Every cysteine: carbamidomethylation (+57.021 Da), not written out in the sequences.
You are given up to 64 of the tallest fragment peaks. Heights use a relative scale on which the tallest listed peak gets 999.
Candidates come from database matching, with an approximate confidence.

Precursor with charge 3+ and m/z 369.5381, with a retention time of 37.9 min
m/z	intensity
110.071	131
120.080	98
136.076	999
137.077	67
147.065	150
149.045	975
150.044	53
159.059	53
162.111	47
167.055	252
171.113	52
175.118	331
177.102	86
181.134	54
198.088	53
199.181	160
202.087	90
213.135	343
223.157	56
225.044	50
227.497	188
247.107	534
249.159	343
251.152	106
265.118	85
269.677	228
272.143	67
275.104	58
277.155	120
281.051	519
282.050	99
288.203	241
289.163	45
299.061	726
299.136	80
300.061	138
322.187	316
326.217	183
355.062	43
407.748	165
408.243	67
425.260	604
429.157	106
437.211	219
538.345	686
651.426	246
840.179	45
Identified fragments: 175.118 is y1 +R; 288.203 is y2 +L; 425.260 is y3 +H; 213.135 is y3(2+); 538.345 is y4 +L; 269.677 is y4(2+); 651.426 is y5 +L; 326.217 is y5(2+); 407.748 is y6(2+) +Y; 275.104 is b2-H2O; 265.118 is a2; 223.157 is int LH-CO; 249.159 is int YL-CO; 251.152 is int LH; 277.155 is int YL; 110.071 is immonium H; 136.076 is immonium Y; 137.077 is immonium Y M+1
Candidates:
#1 EYYLLHLR	secure
PTMs: none
Monoisotopic mass: 1105.5920 Da
Share of listed intensity explained: 48%
Backbone bonds with an ion: 6 of 7
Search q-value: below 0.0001

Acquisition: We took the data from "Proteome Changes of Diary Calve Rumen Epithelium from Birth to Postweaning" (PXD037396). Sample: Bos taurus. Cleavage enzyme: trypsin. The spectra come from Q Exactive HF, and fragmentation was by HCD.